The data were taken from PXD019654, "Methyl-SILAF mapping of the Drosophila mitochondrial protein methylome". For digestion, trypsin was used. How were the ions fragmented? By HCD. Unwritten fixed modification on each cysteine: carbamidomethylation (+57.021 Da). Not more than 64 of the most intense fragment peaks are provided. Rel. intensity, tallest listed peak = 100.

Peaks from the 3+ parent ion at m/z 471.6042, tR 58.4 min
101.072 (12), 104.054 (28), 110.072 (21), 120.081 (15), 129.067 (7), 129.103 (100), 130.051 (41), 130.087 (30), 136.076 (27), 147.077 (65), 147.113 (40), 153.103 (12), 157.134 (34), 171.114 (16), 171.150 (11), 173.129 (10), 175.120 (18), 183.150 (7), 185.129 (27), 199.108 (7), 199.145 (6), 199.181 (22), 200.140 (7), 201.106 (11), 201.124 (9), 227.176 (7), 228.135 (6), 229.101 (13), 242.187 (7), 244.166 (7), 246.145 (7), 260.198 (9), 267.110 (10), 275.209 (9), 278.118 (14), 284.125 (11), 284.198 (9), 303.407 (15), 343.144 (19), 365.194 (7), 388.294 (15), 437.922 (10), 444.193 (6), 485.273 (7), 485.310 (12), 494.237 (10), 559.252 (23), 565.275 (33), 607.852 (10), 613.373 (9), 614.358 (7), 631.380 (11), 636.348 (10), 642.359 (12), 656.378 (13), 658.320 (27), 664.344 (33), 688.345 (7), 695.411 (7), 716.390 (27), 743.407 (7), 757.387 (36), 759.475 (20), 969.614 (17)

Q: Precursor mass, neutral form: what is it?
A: That works out to 1411.791 Da: (m/z − 1.00728) × 3.

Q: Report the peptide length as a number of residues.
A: 12 residues.

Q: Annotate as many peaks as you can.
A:
147.113  y1
275.209  y2
388.294  y3
631.380  y5
759.475  y6
969.614  y8
485.310  y8++
607.852  y10++
656.378  y11++
437.922  y11+++
199.108  b2
444.193  b4
129.103  y1-H2O
130.087  y1-NH3
613.373  y5-H2O
614.358  y5-NH3
171.114  a2
343.144  int(PMN)
485.273  int(IKQD)
695.411  int(PIKQDI)
101.072  immonium Q
104.054  immonium M

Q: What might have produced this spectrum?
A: TPMNPIKQDIKK, probability 99%